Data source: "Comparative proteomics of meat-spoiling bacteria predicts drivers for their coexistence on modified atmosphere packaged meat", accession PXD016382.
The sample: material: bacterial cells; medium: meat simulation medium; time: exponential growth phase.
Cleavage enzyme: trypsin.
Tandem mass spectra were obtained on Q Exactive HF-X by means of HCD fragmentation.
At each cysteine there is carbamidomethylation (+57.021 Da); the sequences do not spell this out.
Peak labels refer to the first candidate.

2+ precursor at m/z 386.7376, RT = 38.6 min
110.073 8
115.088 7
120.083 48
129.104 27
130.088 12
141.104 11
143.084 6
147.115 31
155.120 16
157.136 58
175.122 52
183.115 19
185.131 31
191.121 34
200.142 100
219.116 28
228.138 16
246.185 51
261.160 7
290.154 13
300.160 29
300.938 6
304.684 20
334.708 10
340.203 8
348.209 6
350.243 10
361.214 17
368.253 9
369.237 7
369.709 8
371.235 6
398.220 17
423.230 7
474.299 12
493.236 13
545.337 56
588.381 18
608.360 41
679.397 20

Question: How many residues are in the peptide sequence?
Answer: 7 amino acid residues.

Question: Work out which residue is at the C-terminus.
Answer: K = lysine.

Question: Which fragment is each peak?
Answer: 129.10 y1-H2O, 130.09 y1-NH3, 147.12 y1, 200.14 a2, 228.14 b2, 246.19 y2, 300.16 internal AID, 361.21 y3, 474.30 y4, 545.34 y5

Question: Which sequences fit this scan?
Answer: NIAIDVK
How sure: 99%

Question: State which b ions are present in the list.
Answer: b2.

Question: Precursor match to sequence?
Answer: The calculated m/z comes out at 386.7318, for an error of +15.0 ppm.